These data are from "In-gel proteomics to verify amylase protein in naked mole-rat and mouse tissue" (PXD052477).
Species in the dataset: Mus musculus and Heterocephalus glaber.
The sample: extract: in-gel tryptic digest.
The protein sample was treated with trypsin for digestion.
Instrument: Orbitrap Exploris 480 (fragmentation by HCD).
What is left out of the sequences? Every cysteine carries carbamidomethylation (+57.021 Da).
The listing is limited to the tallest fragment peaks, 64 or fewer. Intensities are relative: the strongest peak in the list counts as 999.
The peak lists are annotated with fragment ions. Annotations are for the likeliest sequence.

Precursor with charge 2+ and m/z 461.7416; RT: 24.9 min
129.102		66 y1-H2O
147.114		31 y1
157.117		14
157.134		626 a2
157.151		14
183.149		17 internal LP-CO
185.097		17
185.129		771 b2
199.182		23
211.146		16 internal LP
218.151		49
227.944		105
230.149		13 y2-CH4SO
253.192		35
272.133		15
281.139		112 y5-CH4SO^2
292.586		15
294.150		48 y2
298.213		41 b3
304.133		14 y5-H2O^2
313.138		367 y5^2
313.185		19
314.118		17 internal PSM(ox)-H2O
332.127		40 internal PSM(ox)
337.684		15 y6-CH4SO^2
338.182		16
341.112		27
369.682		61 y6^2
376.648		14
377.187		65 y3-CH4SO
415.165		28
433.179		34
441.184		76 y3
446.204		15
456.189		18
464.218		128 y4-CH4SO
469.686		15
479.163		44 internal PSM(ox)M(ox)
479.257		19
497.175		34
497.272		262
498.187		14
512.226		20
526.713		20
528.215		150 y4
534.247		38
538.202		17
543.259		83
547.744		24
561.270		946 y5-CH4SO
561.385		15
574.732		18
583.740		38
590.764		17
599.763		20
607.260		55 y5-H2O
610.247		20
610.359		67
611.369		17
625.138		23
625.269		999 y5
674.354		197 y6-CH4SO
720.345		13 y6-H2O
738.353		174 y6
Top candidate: ALLPSM(ox)M(ox)K (confidence 99%)
Calculated monoisotopic mass: 921.4664 Da
Precursor error: +2.5 ppm
Cleavages seen: 6 of 7
Stretches of unproven order: A1-L2